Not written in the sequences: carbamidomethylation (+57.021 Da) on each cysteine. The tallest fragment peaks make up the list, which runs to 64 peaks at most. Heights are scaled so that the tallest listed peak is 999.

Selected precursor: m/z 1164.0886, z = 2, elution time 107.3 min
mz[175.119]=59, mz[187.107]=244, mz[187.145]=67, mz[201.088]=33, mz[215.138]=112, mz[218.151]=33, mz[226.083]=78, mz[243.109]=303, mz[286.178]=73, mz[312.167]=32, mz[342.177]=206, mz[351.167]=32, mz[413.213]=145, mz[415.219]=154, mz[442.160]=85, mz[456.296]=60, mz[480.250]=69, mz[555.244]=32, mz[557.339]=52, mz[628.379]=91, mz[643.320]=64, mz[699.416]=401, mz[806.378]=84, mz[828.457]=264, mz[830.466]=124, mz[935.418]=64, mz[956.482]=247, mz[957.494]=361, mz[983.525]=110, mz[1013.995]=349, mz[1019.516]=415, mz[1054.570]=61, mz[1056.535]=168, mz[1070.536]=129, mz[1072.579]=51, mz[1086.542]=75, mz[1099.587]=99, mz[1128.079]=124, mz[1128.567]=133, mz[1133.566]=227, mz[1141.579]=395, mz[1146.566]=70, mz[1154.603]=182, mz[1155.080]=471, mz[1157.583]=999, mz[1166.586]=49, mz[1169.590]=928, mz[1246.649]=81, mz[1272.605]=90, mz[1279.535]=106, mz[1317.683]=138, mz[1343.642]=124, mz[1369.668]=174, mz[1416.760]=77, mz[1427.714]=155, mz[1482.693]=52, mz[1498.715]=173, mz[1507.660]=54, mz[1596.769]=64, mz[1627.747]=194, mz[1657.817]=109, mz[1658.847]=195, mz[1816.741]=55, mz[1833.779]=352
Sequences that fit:
- TLAEINANRADAEEEAATRIPA selected as M+1 | 90%
Modified residues: none; Formula: C96H160N30O37; Theoretical neutral mass: 2325.1561 Da; Intensity explained: 58%; Taxon: Homo sapiens
Fragment assignments:
mz[175.119]=59 "?", mz[187.107]=244 "y2", mz[187.145]=67 "a2", mz[201.088]=33 "internal AE", mz[215.138]=112 "b2", mz[218.151]=33 "?", mz[226.083]=78 "?", mz[243.109]=303 "?", mz[286.178]=73 "b3", mz[312.167]=32 "?", mz[342.177]=206 "?", mz[351.167]=32 "?", mz[413.213]=145 "internal INAN", mz[415.219]=154 "b4", mz[442.160]=85 "?", mz[456.296]=60 "y4", mz[480.250]=69 "?", mz[555.244]=32 "?", mz[557.339]=52 "y5", mz[628.379]=91 "y6", mz[643.320]=64 "?", mz[699.416]=401 "y7", mz[806.378]=84 "?", mz[828.457]=264 "y8", mz[830.466]=124 "?", mz[935.418]=64 "?", mz[956.482]=247 "y18²⁺", mz[957.494]=361 "y9", mz[983.525]=110 "b9", mz[1013.995]=349 "b19²⁺", mz[1019.516]=415 "?", mz[1054.570]=61 "b10", mz[1056.535]=168 "?", mz[1070.536]=129 "b20²⁺", mz[1072.579]=51 "?", mz[1086.542]=75 "y10", mz[1099.587]=99 "?", mz[1128.079]=124 "?", mz[1128.567]=133 "?", mz[1133.566]=227 "?", mz[1141.579]=395 "?", mz[1146.566]=70 "?", mz[1154.603]=182 "?", mz[1155.080]=471 "precursor-NH3²⁺", mz[1157.583]=999 "y11", mz[1166.586]=49 "?", mz[1169.590]=928 "b11", mz[1246.649]=81 "?", mz[1272.605]=90 "y12", mz[1279.535]=106 "?", mz[1317.683]=138 "?", mz[1343.642]=124 "y13", mz[1369.668]=174 "b13", mz[1416.760]=77 "?", mz[1427.714]=155 "?", mz[1482.693]=52 "?", mz[1498.715]=173 "b14", mz[1507.660]=54 "?", mz[1596.769]=64 "y15-NH3", mz[1627.747]=194 "b15", mz[1657.817]=109 "?", mz[1658.847]=195 "?", mz[1816.741]=55 "?", mz[1833.779]=352 "?"

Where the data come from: Organism: Homo sapiens. Experimental condition: material: cell line; strain: OVCAR5. MS/MS fragmentation: HCD.